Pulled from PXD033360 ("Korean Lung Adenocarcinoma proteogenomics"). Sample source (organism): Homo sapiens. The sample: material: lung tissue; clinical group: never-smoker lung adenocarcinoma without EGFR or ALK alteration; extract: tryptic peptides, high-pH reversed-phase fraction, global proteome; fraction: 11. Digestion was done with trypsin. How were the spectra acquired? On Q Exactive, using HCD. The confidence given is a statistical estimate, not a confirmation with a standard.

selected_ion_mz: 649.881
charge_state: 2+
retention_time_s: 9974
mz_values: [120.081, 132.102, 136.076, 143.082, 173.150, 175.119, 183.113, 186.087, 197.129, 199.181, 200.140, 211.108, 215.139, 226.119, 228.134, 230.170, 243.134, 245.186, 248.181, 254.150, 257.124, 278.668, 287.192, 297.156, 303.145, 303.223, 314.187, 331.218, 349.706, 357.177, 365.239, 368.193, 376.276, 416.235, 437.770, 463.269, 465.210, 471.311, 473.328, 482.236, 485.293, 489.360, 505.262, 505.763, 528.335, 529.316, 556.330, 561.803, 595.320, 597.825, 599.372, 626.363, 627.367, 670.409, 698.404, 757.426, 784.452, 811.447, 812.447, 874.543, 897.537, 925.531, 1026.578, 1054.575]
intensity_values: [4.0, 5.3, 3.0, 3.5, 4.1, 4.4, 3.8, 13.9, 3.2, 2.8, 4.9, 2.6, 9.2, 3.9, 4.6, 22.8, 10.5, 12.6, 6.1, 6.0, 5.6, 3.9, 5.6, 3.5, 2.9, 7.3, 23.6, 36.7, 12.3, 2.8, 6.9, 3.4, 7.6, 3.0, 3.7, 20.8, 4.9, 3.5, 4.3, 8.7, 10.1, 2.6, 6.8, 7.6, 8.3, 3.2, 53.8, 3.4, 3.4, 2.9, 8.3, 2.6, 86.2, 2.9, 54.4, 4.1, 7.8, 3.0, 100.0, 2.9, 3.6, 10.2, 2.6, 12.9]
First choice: [TMT6plex]-TPGAAANLELI, probability 99%
Elemental formula: C55[13C]4H100N13[15N]O18; Monoisotopic mass: 1297.7445 Da; Explained intensity: 74%; Bonds covered: 9 of 10; Protein: Alpha-1B-glycoprotein (A1BG, P04217); Organism: Homo sapiens; Measured neutral mass: 1297.747 Da; Peptide ends: one end was not made by the enzyme; Residues whose order the peaks leave open: P2-G3
Assignments: 812.447 = b7, 627.367 = b5, 698.404 = b6, 556.330 = b4, 331.218 = b1, 230.170 = tag ion, 186.087 = internal AN, 1054.575 = b9, 245.186 = y2, 243.134 = internal LE, 925.531 = b8, 485.293 = b3, 215.139 = internal LE-CO, 482.236 = internal PGAAAN, 599.372 = a5, 528.335 = a4, 784.452 = a7, 303.223 = a1, 257.124 = internal AAN, 132.102 = y1, 200.140 = internal NL-CO, 228.134 = internal NL, 226.119 = internal PGA, 897.537 = a8, 143.082 = internal AA, 297.156 = internal PGAA, 368.193 = internal PGAAA, 670.409 = a6, 357.177 = internal NLE, 1026.578 = a9